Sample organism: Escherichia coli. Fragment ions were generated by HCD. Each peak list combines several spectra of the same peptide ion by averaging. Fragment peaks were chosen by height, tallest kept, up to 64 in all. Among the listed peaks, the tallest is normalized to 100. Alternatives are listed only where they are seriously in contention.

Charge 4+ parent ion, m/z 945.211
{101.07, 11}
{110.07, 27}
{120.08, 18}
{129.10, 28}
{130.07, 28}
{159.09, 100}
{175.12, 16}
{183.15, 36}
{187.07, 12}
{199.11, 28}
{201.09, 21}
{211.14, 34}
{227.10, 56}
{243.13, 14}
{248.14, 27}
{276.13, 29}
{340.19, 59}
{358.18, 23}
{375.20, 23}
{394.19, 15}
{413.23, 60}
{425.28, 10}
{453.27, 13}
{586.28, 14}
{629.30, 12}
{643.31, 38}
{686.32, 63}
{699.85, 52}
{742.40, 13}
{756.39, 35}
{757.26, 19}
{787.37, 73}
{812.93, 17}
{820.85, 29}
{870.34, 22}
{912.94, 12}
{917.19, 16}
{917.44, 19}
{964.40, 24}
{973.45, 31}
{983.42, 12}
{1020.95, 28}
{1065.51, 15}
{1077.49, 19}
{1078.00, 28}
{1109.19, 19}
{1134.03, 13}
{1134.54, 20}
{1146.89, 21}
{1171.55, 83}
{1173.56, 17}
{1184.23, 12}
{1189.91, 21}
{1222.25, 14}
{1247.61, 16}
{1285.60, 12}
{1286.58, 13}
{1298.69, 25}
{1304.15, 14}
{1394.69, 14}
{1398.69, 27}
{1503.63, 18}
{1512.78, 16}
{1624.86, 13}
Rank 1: LPELMSLLRDDDILILTADHGC(cam)DPTWTGTDHTR (prob. 0.99)
Elemental formula: C162H257N45O55S2
Calculated monoisotopic mass: 3776.8138 Da
Intensity explained: 73%
Protein: Phosphopentomutase (deoB, P0A6K6)
Position in protein: 329-361
Order not fixed by the main ion series: S6-D12, T17-D19, G21-C22, P24-T25, T29-D30, H31-T32
Explained peaks: 175.12: y1 +R, 413.23: y3 +HT, 629.30: y5 +TD, 686.32: y6 +G, 787.37: y7 +T, 394.19: y7++, 973.45: y8 +W, 1171.55: y10 +PT, 586.28: y10++, 1286.58: y11 +D, 1503.63: y13 +GC(cam), 820.85: y14++ +H, 964.40: y17++ +TAD, 1020.95: y18++ +L, 1077.49: y19++ +I, 1134.03: y20++ +L, 1065.51: y28+++, 1109.19: y29+++ +M, 1146.89: y30+++ +L, 1189.91: y31+++ +E, 1222.25: y32+++ +P, 211.14: b2 +LP, 340.19: b3 +E, 453.27: b4 +L, 1398.69: b12, 699.85: b12++, 756.39: b13++ +I, 1624.86: b14 +L, 812.93: b14++, 1304.15: b23++, 1394.69: b25-NH3++, 183.15: a2, 425.28: a4, 187.07: int AD, 199.11: int PT, 227.10: int PE, 243.13: int EL, 110.07: Imm-H, 159.09: Imm-W, 1078.00: y19++ M+1, 1134.54: y20++ M+1